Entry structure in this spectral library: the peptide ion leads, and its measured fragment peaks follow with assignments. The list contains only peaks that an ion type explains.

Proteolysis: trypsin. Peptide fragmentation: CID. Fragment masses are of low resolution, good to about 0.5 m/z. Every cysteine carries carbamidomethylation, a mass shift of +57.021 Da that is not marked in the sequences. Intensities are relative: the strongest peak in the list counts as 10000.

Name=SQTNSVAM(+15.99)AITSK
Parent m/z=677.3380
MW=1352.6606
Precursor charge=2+
Peak m/z;rel. int.;ion
216.06;1230;b2
234.16;522;y2
335.26;3960;y3
448.28;1100;y4
518.23;825;b5
519.29;1993;y5
520.28;681;y5 isotope
737.37;10000;y7
738.35;2612;y7 isotope
836.45;2974;y8
837.40;948;y8 isotope
923.45;3276;y9
924.46;746;y9 isotope
1002.44;1318;b10-NH3
1019.40;2192;b10
1020.43;1409;b10 isotope
1037.50;3589;y10
1038.48;1649;y10 isotope
1120.51;1165;b11
1138.53;5332;y11
1139.56;2163;y11 isotope
Certainty: very strong

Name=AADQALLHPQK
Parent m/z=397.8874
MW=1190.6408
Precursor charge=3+
Peak m/z;rel. int.;ion
143.06;296;b2
403.98;211;y7²⁺
467.87;637;y8²⁺
525.41;10000;y9²⁺
560.94;1820;y10²⁺
Certainty: very strong

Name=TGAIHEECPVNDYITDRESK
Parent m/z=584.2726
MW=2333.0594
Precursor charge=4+
Peak m/z;rel. int.;ion
449.93;988;b8²⁺
506.46;3008;y8²⁺
621.01;4700;y10²⁺
664.96;2344;y16³⁺
670.54;1089;y11²⁺
702.51;2404;y17³⁺
719.08;9263;y12²⁺
726.43;7949;y18³⁺
735.42;758;y6
738.40;652;b7
745.38;10000;y19³⁺
799.16;1036;y13²⁺
898.32;1107;b8
928.14;530;y15²⁺
1011.49;485;y8
Certainty: very strong

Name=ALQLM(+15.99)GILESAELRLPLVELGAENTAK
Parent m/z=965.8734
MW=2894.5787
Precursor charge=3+
Peak m/z;rel. int.;ion
573.33;795;b5
621.58;901;y12²⁺
690.34;2229;y7
743.43;1318;b7
756.22;2556;y14²⁺ or y21³⁺
771.73;2301;b14²⁺
803.37;1494;y8
812.70;2756;y15²⁺
828.13;1979;b15²⁺
876.99;1636;y16²⁺ or b16²⁺
1020.79;4695;y19²⁺
1031.54;970;y10
1047.37;1224;b19²⁺
1077.44;9292;y20²⁺
1103.87;1976;b20²⁺
1132.48;970;b21²⁺
1133.57;1127;y21²⁺
1162.45;10000;y22²⁺
1167.96;818;b22²⁺
1232.35;836;b23²⁺
1235.98;6523;y23²⁺
1241.66;3655;y12
1242.71;2296;y12 isotope
1292.47;5112;y24²⁺
1354.79;897;y13
1375.43;1003;b26²⁺
Certainty: very strong

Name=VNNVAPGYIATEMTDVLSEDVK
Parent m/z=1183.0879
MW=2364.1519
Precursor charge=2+
Peak m/z;rel. int.;ion
399.33;1604;a4
481.21;1765;b5-NH3
498.30;3165;b5
690.55;2230;y6
789.38;1981;y7
798.49;957;b8-NH3
815.54;1087;b8
904.51;1799;y8
911.48;1968;b9-NH3
925.76;1706;y17-H2O²⁺
928.58;1565;b9
934.80;10000;y17²⁺
970.24;7522;y18²⁺
999.47;1724;b10
1005.60;1419;y9
1100.45;1416;b11
1265.67;2662;y11
1266.85;1063;y11 isotope
1366.71;3832;y12
1367.72;2360;y12 isotope
1419.70;1405;y13-H2O
1437.68;8468;y13
1438.71;5567;y13 isotope
1461.89;927;b14
1550.72;4690;y14
1551.80;3511;y14 isotope
1714.02;1120;y15
1771.93;1734;b17-NH3
1788.91;2014;b17
Certainty: very strong